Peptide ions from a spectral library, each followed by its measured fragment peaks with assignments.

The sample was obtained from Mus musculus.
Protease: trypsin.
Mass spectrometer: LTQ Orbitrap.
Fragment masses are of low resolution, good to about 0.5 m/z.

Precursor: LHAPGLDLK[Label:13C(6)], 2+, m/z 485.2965
> 153.3,23 "y1"
> 166.2,33
> 178.2,42
> 190.3,21
> 223.2,29 "a2"
> 234.1,156 "b2-NH3"
> 248.3,30
> 251.1,583 "b2"
> 252.2,22
> 265.2,17
> 266.2,283 "y2"
> 304.2,54 "b3-H2O"
> 322.2,428 "b3"
> 323.2,19
> 383.2,45
> 428.7,336 "y8^2+"
> 433.7,25
> 448.4,15
> 449.5,14
> 454.2,67
> 467.8,378
> 475.6,44
> 476.5,109 "p-H2O^2+"
> 551.3,20 "y5"
> 574.1,36
> 589.2,16 "b6"
> 591.0,20
> 630.4,21 "y6-H2O"
> 648.2,629 "y6"
> 649.3,49 "y6 isotope"
> 669.3,24
> 686.3,13 "b7-H2O"
> 701.3,69 "y7-H2O"
> 704.3,498 "b7"
> 705.2,87 "b7 isotope"
> 718.7,166
> 719.3,1000 "y7"
> 720.3,142 "y7 isotope"
> 817.3,66 "b8"
> 818.3,19 "b8 isotope"
Posterior probability: 99%